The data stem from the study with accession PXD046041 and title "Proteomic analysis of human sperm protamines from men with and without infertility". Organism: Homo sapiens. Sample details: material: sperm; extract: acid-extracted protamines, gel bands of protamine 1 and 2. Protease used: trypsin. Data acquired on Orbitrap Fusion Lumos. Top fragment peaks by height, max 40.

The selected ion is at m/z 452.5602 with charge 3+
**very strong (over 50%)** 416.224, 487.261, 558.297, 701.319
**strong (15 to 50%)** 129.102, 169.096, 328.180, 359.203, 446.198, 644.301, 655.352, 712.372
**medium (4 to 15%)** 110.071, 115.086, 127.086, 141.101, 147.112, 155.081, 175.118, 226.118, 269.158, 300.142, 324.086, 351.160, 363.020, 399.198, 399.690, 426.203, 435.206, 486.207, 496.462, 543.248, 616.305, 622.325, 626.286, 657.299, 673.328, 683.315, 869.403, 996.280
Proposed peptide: SSRDPTGPAAGPSR [almost certain]
Modifications: none
Calculated mass: 1354.6589 Da
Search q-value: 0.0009
Protein's organism: Homo sapiens
Precursor neutral mass: 1354.659 Da
Peptide ends: one end was not made by the enzyme
Residues the ladder does not order: S1-D4, P12-S13
Fragment assignments: 175.118 (y1) | 359.203 (y3) | 416.224 (y4) | 487.261 (y5) | 558.297 (y6) | 655.352 (y7) | 328.180 (y7 2+) | 712.372 (y8) | 446.198 (b4) | 543.248 (b5) | 644.301 (b6) | 701.319 (b7) | 351.160 (b7 2+) | 399.690 (b8 2+) | 869.403 (b9) | 435.206 (b9 2+) | 399.198 (y4-NH3) | 626.286 (b6-H2O) | 683.315 (b7-H2O) | 426.203 (b9-H2O 2+) | 616.305 (a6) | 673.328 (a7) | 127.086 (int GP-CO) | 141.101 (int PA-CO) | 155.081 (int GP) | 169.096 (int PA) | 226.118 (int GPA)